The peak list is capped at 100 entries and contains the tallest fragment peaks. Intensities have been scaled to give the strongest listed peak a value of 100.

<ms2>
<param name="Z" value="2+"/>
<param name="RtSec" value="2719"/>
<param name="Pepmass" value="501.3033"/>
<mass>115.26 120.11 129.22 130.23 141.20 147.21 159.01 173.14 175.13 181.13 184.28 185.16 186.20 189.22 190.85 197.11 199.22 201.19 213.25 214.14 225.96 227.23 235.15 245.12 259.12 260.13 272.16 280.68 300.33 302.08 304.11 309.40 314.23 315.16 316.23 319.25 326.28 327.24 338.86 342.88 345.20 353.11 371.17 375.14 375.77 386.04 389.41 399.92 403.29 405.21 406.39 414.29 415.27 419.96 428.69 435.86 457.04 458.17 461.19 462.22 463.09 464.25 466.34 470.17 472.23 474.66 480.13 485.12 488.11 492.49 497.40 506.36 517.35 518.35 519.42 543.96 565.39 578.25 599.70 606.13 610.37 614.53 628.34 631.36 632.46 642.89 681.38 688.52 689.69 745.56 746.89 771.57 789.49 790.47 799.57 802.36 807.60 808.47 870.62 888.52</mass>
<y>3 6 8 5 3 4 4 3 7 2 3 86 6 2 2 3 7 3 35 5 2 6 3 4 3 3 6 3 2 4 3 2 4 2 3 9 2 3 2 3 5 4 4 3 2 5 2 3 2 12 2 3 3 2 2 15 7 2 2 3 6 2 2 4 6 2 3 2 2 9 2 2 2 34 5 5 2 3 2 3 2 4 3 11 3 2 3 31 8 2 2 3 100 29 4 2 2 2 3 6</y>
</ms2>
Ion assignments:
* 175.13 = y1
* 185.16 = a2
* 213.25 = b2
* 304.11 = y2
* 314.23 = b3
* 371.17 = b4
* 405.21 = y3
* 406.39 = y3 isotope
* 435.86 = y8-H2O++
* 466.34 = b5-H2O
* 492.49 = p-H2O++
* 518.35 = y4
* 519.42 = y4 isotope
* 631.36 = y5
* 632.46 = y5 isotope
* 688.52 = y6
* 689.69 = y6 isotope
* 789.49 = y7
* 790.47 = y7 isotope
* 888.52 = y8
Sequences that fit:
1. LVTGIITER - 0.99
Modifications: none | Chemical formula: C44H80N12O14 | Monoisotopic mass: 1000.5917 Da | Precursor error: +0.4 ppm | Matched intensity: 61% | Cleavages seen: 8 of 8 | Source protein: Methylthioribose-1-phosphate isomerase (mtnA, B7KZ66) | Species: Methylorubrum extorquens | Neutral mass: 1000.592 Da | Residues the ladder does not order: none

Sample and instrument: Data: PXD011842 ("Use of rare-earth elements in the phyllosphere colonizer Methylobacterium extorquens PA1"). Sample origin: Methylorubrum extorquens PA1. Conditions of this sample: strain: PA1; material: bacterial cells. Digestion was done with trypsin. Fragment spectra were generated by HCD and measured on Orbitrap Fusion. MS2 resolution: low (0.5 m/z tolerance).